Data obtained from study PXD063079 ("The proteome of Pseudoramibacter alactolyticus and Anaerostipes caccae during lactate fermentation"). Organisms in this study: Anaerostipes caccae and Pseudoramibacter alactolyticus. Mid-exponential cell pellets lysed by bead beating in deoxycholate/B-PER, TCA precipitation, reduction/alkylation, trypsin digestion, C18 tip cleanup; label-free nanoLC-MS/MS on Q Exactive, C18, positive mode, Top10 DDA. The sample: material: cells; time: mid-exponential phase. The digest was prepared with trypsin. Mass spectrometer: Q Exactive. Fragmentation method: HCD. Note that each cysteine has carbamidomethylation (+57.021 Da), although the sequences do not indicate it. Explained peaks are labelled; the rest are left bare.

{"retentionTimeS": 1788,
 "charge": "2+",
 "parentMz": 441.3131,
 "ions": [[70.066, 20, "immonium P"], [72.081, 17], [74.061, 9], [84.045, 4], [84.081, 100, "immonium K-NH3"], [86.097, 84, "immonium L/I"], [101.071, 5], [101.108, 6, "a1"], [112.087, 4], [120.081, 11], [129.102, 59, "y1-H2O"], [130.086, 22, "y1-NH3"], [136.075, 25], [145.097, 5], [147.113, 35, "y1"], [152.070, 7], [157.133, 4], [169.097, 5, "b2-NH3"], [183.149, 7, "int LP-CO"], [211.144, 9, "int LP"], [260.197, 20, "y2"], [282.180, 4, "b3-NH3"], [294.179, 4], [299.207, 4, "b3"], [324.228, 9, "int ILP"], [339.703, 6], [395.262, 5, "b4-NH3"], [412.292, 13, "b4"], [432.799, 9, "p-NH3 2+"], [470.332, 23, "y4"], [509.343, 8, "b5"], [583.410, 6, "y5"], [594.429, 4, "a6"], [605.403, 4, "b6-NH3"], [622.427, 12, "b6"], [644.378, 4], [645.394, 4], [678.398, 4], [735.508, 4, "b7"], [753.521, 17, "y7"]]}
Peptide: KGILPILK
Confidence: 99%
PTMs: none | Formula: C43H80N10O9 | Theoretical neutral mass: 880.6110 Da | Protein's organism: Pseudoramibacter alactolyticus | Precursor neutral mass: 880.612 Da | Residues the ladder does not order: G2-I3